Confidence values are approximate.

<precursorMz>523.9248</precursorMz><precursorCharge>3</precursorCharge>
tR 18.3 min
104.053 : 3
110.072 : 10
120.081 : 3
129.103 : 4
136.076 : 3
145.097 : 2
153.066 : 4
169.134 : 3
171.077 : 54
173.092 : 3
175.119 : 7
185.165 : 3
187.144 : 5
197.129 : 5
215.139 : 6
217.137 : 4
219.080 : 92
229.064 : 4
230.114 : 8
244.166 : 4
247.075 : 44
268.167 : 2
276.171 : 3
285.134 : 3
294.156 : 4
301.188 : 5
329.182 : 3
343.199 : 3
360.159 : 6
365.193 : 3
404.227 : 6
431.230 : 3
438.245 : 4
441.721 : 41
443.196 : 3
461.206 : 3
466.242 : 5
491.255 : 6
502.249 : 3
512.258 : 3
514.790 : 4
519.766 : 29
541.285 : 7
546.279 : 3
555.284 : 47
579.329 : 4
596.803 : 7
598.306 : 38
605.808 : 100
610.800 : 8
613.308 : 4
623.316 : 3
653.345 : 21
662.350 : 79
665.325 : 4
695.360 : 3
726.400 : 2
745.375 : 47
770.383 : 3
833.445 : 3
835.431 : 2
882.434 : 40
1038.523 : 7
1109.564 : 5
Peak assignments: 605.808 is y11(2+) | 219.080 is a2 | 662.350 is y12(2+) | 745.375 is y6 | 555.284 is y10(2+) | 247.075 is b2 | 441.721 is y7(2+) | 882.434 is y7 | 598.306 is y5 | 519.766 is y9(2+) | 653.345 is y12-H2O(2+) | 110.072 is immonium H | 230.114 is int QT | 596.803 is y11-H2O(2+) | 1038.523 is y9 | 541.285 is y4 | 175.119 is y1 | 215.139 is int LT | 491.255 is y8(2+) | 360.159 is b3 | 404.227 is y3 | 1109.564 is y10 | 197.129 is int LT-H2O | 187.144 is int LT-CO | 294.156 is int GVH | 229.064 is b2-H2O | 120.081 is immonium F | 365.193 is int AGVH | 285.134 is int HF | 329.182 is int TAGV | 104.053 is immonium M | 343.199 is int LTAG | 443.196 is b4-H2O | 461.206 is b4 | 546.279 is y10-H2O(2+) | 173.092 is int TA | 145.097 is int TA-CO
What it could be: {"DMLTAGVHFGHQTR": "very strong"}
Modified residues: none
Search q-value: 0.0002
Observed mass: 1568.753 Da
Stretches of unproven order: D1-M2, Q12-T13

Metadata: This one is from Vibrio cholerae O1 biovar El Tor str. N16961. Experimental condition: strain: N16961; material: membrane fraction; fraction: gel band 10. Peptides were generated by digestion with trypsin. The peptides were measured on Orbitrap Fusion Lumos.